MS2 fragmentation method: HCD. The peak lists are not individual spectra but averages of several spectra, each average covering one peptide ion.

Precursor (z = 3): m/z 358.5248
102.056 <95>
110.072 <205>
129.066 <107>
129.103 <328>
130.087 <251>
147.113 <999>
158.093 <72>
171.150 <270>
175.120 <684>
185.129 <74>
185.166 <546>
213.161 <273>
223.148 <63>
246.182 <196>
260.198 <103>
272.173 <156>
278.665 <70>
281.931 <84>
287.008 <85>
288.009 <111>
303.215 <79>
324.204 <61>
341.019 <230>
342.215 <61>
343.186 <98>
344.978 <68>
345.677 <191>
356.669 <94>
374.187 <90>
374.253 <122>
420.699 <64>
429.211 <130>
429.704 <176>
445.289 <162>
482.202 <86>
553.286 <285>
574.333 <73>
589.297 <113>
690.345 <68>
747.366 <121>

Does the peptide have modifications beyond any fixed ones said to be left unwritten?
Negative.

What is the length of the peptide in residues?
It has 10 residues.

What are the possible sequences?
VVQGHGSHPR
Estimated probability: 99%
Runners-up: none in contention

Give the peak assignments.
{"y1": 175.12, "y2": 272.17, "y5": 553.29, "y6": 690.35, "y6++": 345.68, "y7": 747.37, "y7++": 374.19, "y1-NH3": 158.09, "y8-H2O++": 429.21, "y8-NH3++": 429.70, "a2": 171.15, "imm(H)": 110.07}

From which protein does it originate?
Trk system potassium uptake protein TrkA (trkA, P0AGI8), residues 47 to 56.

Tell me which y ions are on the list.
y1, y2, y5, y6 and y7.

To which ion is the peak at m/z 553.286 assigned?
Peak m/z 553.286 -> y5: the last 5 residues (GSHPR), charge 1+.